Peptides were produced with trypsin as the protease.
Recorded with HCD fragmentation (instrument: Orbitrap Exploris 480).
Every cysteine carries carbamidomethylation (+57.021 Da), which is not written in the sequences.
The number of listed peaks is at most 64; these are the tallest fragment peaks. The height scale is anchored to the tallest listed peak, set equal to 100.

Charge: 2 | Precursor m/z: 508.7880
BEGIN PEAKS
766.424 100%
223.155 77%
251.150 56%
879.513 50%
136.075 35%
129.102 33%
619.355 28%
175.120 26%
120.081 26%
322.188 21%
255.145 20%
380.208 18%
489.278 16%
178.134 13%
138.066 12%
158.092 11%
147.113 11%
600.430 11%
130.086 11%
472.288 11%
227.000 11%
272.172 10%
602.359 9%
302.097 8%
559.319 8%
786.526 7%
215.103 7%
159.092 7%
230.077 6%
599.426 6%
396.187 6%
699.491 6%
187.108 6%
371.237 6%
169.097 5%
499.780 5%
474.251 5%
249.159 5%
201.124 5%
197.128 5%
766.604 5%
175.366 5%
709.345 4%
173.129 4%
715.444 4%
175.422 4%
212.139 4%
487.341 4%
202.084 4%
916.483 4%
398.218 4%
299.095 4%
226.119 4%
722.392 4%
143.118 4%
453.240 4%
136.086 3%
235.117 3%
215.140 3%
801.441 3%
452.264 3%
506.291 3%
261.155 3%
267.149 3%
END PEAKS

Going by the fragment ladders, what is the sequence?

Precursor m/z 508.7880, charge 2+, neutral mass 1015.561 Da.

The y-ion series, read from the C-terminus, with a start of 19.018 (water plus a proton):
y1 175.120: +156.102 = R
y2 272.172: +97.052 = P
y3 371.237: +99.065 = V
y4 472.288: +101.051 = T
y5 619.355: +147.067 = F
y6 766.424: +147.069 = F
y7 879.513: +113.089 = L/I
From the final y ion to the whole peptide (MH+): 137.06 = H

b series (read from the N-terminus; start 1.007, a proton):
b2 251.150: +250.143 = a gap (could be H + L/I, in either order)
b3 398.218: +147.068 = F

Match: HLFFTVPR, calculated mass 1015.560 Da. The steps do not tell L from I, so the letters chosen there are not shown by the ladders.

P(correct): 99%
Peaks accounted for: y6 766.42, a2 223.16, b2 251.15, y7 879.51, y5 619.36, y1 175.12, imm(F) 120.08, y2-NH3 255.15, b3-H2O 380.21, y1-NH3 158.09, y4 472.29, y2 272.17, y3 371.24, precursor-H2O(2+) 499.78, int TV 201.12, int VP 197.13, int TV-CO 173.13, b3 398.22